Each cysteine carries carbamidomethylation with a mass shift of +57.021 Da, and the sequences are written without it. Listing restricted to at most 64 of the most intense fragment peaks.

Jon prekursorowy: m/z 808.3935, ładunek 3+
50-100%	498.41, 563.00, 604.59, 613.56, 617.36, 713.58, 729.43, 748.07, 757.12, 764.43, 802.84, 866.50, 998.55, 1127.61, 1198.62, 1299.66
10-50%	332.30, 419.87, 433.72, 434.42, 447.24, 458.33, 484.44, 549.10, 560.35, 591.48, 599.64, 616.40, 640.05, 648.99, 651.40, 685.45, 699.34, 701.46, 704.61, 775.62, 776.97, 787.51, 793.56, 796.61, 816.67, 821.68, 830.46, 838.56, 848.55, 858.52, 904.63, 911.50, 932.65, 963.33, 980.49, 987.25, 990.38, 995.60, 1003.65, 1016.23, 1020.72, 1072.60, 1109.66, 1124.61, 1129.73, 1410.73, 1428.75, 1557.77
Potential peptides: {"NFRPTIHEETAESFFGIDGGAK": "99%"}
Mods: none; Backbone bonds with an ion: 15 of 21; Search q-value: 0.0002; Order not fixed by the main ion series: N1-R3, P4-T5, G19-K22
Peak assignments: 332.30 [y4]; 433.72 [b7^2]; 447.24 [y5]; 498.41 [b8^2]; 560.35 [y6]; 563.00 [b9^2]; 599.64 [y12^2]; 613.56 [b10^2]; 616.40 [b5]; 617.36 [y7]; 640.05 [b11-18^2]; 648.99 [b11^2]; 701.46 [a6]; 704.61 [b12-18^2]; 713.58 [b12^2]; 729.43 [b6]; 748.07 [b13-18^2]; 757.12 [b13^2]; 764.43 [y8]; 830.46 [b14^2]; 866.50 [b7]; 904.63 [y17^2]; 911.50 [y9]; 932.65 [b16^2]; 995.60 [b8]; 998.55 [y10]; 1003.65 [y19^2]; 1072.60 [y20-18^2]; 1124.61 [b9]; 1127.61 [y11]; 1198.62 [y12]; 1299.66 [y13]; 1410.73 [y14-18]; 1428.75 [y14]; 1557.77 [y15]

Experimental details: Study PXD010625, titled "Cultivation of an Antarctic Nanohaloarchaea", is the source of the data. Enzymatic digestion was performed using trypsin. Which instrument? Orbitrap Fusion Lumos. MS2 resolution: low (0.5 m/z tolerance).